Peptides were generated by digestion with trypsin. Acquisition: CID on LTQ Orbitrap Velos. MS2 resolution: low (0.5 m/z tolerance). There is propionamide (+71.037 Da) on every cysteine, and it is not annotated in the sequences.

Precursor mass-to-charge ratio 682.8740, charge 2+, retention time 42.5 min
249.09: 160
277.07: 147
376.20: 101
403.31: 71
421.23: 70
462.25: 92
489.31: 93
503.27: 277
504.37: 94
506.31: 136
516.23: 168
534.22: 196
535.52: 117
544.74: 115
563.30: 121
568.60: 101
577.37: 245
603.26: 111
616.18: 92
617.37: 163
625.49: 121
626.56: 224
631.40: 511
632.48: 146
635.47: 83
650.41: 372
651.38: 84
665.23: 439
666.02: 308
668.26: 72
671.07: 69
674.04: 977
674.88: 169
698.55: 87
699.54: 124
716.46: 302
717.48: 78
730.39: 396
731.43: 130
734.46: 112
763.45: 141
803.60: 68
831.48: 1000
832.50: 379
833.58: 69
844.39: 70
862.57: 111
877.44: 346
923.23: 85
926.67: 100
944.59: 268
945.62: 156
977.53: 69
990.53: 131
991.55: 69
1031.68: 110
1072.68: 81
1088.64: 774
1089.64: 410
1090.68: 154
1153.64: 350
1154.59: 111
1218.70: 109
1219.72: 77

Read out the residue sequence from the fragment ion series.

The precursor at m/z 682.8740 with charge 2+ has a neutral mass of 1363.733 Da.

y series from the C-terminal end, starting value H2O + H+ (19.018):
y? 503.27: +484.25 = residues not identified by this step
y? 631.40: +128.13 = K/Q
y? 730.39: +98.99 = V
y? 831.48: +101.09 = T
y? 944.59: +113.11 = L/I
y? 1031.68: +87.09 = S
y? 1088.64: +56.96 = G
Step from the final y ion to the whole peptide (MH+): 276.10 = a gap that could be E + F, or E + M(+15.99), or L/I + Y

b series from the N-terminal end, starting value H+ (1.007):
b2 277.07: +276.06 = a gap that could be E + F, or E + M(+15.99), or L/I + Y
b4 421.23: +144.16 = a gap that could be G + S
b5 534.22: +112.99 = L/I
b6 635.47: +101.25 = T
b7 734.46: +98.99 = V
b8 862.57: +128.11 = K/Q
b9 977.53: +114.96 = D
b11 1218.70: +241.17 = a gap that could be K/Q + L/I
Delta mass, final b ion to full peptide (MH+ minus water): 128.03 = K/Q

Together the steps give (276.06 Da)GSLTV(K/Q)D(241.17 Da)(K/Q), with each open stretch written as its mass. Mass does not tell L from I, so L stands for either.

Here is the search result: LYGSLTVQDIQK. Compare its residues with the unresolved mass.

276.06 = LY (calculated 276.147)
241.17 = IQ (calculated 241.143)
Peptide mass: 1363.735 Da (calculated).

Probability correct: 0.99
Ions assigned: 831.48 y7, 674.04 parent-H2O++, 1088.64 y10, 631.40 y5, 1089.64 y10 13C, 730.39 y6, 832.50 y7 13C, 716.46 b7-H2O, 503.27 y4, 944.59 y8, 626.56 y11++, 534.22 b5, 516.23 b5-H2O or y9++, 617.37 b6-H2O, 249.09 a2, 945.62 y8 13C, 277.07 b2, 632.48 y5 13C, 506.31 a5, 731.43 y6 13C, 544.74 y10++, 734.46 b7, 862.57 b8, 1031.68 y9, 1218.70 b11, 504.37 y4 13C, 635.47 b6, 1072.68 b10-H2O, 717.48 b7-H2O 13C, 1219.72 b11 13C, 403.31 b4-H2O, 844.39 b8-H2O, 421.23 b4, 977.53 b9